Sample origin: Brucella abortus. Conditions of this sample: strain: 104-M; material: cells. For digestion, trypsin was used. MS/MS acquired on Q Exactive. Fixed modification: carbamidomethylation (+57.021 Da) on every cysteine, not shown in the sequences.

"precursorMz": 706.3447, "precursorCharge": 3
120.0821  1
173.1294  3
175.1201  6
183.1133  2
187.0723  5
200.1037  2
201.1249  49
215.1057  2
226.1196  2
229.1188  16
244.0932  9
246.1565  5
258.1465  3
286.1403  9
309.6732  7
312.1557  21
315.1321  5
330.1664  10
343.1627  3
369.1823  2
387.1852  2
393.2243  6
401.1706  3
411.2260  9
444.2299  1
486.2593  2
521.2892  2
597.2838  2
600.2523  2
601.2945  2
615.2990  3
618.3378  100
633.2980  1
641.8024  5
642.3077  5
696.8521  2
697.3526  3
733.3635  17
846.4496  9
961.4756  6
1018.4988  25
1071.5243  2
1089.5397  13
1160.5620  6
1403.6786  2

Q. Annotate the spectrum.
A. 175.12 (y1 +R), 246.16 (y2 +A), 393.22 (y3 +F), 521.29 (y4 +Q), 618.34 (y5 +P), 309.67 (y5 2+), 733.36 (y6 +D), 846.45 (y7 +L), 961.48 (y8 +D), 1018.50 (y9 +G), 1089.54 (y10 +A), 1160.56 (y11 +A), 1403.68 (y13 +DQ), 229.12 (b2 +DI), 330.17 (b3 +T), 486.26 (b5 +VG), 615.30 (b6 +E), 1071.52 (y10-H2O), 312.16 (b3-H2O), 411.23 (b4-H2O), 597.28 (b6-H2O), 201.12 (a2), 187.07 (int GE), 200.10 (int QA), 226.12 (int PQ), 244.09 (int DQ), 258.15 (int TVG), 286.14 (int VGE), 315.13 (int DQA), 343.16 (int VDQ), 401.17 (int GEVD), 120.08 (F immonium)

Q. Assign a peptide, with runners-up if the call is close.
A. DITVGEVDQAAGDLDPQFAR - 0.99

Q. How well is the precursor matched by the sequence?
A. The calculated m/z comes out at 706.3430, for an error of +2.4 ppm.